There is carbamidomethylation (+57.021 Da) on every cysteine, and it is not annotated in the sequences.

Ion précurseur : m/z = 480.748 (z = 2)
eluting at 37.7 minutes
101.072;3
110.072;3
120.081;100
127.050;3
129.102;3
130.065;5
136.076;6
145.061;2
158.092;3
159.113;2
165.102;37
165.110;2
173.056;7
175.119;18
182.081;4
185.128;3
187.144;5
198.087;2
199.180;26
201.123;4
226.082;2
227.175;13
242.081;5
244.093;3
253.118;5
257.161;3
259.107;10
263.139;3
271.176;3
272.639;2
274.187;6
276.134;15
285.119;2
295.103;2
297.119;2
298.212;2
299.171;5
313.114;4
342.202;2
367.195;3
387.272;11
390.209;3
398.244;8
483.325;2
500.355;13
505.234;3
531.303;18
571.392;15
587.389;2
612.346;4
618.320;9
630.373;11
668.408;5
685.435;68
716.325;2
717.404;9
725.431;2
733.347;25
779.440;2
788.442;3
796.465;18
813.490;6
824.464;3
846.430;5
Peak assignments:
| m/z | ion |
|---|---|
| 175.119 | y1 |
| 531.303 | y4 |
| 630.373 | y5 |
| 717.404 | y6 |
| 788.442 | y7 |
| 173.056 | b2 |
| 244.093 | b3 |
| 158.092 | y1-NH3 |
| 271.176 | y2-NH3 |
| 226.082 | b3-H2O |
| 313.114 | b4-H2O |
| 145.061 | a2 |
Match: GDASVGWLR
Est. probability: 90%
Next best: -
Modifications: none; Calculated mass: 959.4825 Da; Bond coverage: 5 of 8; Protein: UPF0353 protein Rv1481 (Rv1481, P9WFJ7); Taxon: Mycobacterium tuberculosis; Neutral mass: 959.481 Da; Order taken from the database: G1-D2, G6-L8
Likely also present: FQNALLVR (2+, m/z 480.78): y2 274.187, b2 276.134, y3 387.272, y4 500.355, y5 571.392, y6 685.435, y7 813.490

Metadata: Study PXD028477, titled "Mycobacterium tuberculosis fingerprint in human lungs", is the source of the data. The study's record names Homo sapiens and Mycobacterium tuberculosis H37Rv. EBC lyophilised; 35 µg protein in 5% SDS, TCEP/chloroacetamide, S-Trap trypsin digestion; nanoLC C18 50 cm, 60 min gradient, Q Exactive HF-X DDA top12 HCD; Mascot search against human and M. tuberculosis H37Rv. Experimental condition: material: exhaled breath condensate; extract: total protein, trypsin digest. Cleavage enzyme: trypsin. These spectra were measured on Q Exactive HF-X.